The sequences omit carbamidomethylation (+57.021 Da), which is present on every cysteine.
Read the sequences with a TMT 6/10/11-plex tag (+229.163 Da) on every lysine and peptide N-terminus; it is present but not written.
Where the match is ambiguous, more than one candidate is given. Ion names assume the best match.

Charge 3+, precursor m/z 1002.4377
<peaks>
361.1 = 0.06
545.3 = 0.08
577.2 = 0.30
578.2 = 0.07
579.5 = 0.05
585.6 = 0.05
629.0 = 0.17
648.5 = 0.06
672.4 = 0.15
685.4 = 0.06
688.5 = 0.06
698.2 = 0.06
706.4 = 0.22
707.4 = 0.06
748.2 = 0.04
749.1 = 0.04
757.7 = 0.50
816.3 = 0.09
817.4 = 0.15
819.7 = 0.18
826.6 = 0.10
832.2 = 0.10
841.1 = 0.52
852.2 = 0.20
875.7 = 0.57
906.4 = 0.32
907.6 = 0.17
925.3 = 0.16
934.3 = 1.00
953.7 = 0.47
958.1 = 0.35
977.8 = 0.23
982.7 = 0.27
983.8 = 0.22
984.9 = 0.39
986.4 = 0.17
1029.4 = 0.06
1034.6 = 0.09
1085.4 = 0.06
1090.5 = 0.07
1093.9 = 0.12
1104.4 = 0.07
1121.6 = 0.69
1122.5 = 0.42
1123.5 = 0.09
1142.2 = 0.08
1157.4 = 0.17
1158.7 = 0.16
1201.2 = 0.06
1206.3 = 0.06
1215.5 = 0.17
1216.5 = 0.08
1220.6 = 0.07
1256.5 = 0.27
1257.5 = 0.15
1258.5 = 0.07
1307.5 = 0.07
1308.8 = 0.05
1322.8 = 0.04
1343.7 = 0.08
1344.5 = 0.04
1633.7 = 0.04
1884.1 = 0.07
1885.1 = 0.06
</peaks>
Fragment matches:
y(3) +DAR	361.1
y(5) +SE	577.2
y(6) +E	706.4
y(7) +L	819.7
y(8) +S	906.4
y(9) +Q	1034.6
y(10) +S	1121.6
y(11) +V	1220.6
y(12) +S	1307.5
y(13)++ +S	698.2
y(14)++ +T	748.2
y(15)++ +S[Phospho]	832.2
y(16)++ +S	875.7
y(17)++ +V	925.3
b(3) +YYE	685.4
b(7)	1157.4
b(8) +V	1256.5
b(8)++	629.0
b(9) +S	1343.7
b(9)++	672.4
b(15)++	986.4
b(17)++ +QS	1093.9
b(19)++ +LE	1215.5
y(10)-NH3	1104.4
y(16)-H3PO4++	826.6
b(12)-H2O++	841.1
b(14)-H2O++	934.3
b(15)-H2O++	977.8
b(19)-H2O++	1206.3
y(5) isotope	578.2
y(6) isotope	707.4
y(8) isotope	907.6
y(10) isotope	1122.5
b(8) isotope	1257.5
b(9) isotope	1344.5
Peptide: YYEDLDEVSS[Phospho]TSSVSQSLESEDAR - 65%; YYEDLDEVSSTS[Phospho]SVSQSLESEDAR - 15%; YYEDLDEVSST[Phospho]SSVSQSLESEDAR - 10%; YYEDLDEVSSTSS[Phospho]VSQSLESEDAR - 5%
Positional isomers that this scan does not fully resolve.
From protein: Nuclear pore complex protein Nup214 (NUP214, P35658)
Protein positions: 977-1000

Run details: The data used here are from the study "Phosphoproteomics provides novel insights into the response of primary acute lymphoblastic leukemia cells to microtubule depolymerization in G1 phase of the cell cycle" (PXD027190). Derived from Homo sapiens. Conditions of this sample: strain: ALL-5 primary acute lymphoblastic leukemia cells; material: cells (G1 phase, elutriated); health: acute lymphoblastic leukemia; medium: Iscove's Modified Dulbecco's Medium with supplements; extract: phosphopeptide enriched (TiO2 and Fe-NTA). Proteins were subjected to digestion with trypsin. Spectra from Orbitrap Fusion Lumos. Fragment masses are of low resolution, good to about 0.5 m/z.